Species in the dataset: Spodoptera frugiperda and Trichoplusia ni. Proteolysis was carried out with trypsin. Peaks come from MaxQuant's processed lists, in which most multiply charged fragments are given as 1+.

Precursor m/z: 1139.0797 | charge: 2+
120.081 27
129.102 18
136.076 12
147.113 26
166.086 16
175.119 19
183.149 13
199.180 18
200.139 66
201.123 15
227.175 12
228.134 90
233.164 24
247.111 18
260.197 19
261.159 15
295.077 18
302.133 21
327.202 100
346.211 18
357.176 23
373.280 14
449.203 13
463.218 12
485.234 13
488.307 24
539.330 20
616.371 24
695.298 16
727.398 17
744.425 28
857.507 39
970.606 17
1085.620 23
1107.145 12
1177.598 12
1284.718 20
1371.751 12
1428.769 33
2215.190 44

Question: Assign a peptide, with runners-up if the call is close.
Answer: NLVVM[+15.9949]M[+15.9949]EGSAQDILQQDLLK
Chance of being right: 99%
Other possibilities: none found

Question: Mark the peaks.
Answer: {"147.11": "y1", "260.20": "y2", "373.28": "y3", "488.31": "y4", "616.37": "y5", "744.43": "y6", "857.51": "y7", "1085.62": "y9", "1284.72": "y11", "1371.75": "y12", "1428.77": "y13", "228.13": "b2", "327.20": "b3", "129.10": "y1-18", "727.40": "y6-17", "200.14": "a2", "199.18": "internal IL-28", "227.18": "internal IL", "247.11": "internal VM[+15.9949]", "295.08": "internal M[+15.9949]M[+15.9949]", "357.18": "internal QDI", "485.23": "internal LQQD"}